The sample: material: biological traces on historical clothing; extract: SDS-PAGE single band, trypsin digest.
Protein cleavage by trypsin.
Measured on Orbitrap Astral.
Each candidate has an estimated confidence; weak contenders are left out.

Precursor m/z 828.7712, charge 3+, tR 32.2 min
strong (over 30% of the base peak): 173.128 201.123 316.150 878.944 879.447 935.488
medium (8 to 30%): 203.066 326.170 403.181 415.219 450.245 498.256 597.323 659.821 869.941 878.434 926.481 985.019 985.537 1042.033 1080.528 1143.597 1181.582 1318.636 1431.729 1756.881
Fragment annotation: 450.25 = y4, 1080.53 = y10, 1181.58 = y11, 1318.64 = y12, 659.82 = y12(2+), 1431.73 = y13, 1756.88 = y16, 878.94 = y16(2+), 935.49 = y17(2+), 985.02 = y18(2+), 201.12 = b2, 316.15 = b3, 403.18 = b4, 869.94 = y16-H2O(2+), 926.48 = y17-H2O(2+), 498.26 = b5-H2O, 597.32 = b6-H2O, 173.13 = a2, 203.07 = int(DS), 326.17 = int(LPD), 415.22 = int(VDSL), 879.45 = y16(2+) isotope
Candidate peptides:
- TVDSLVLPDLLHTETGTLEFAGR [moderate]
- TVDSLVLPDLLHTETGTIEFAGR [very weak]
Leucine and isoleucine cannot be told apart here.
Measured neutral mass: 2483.292 Da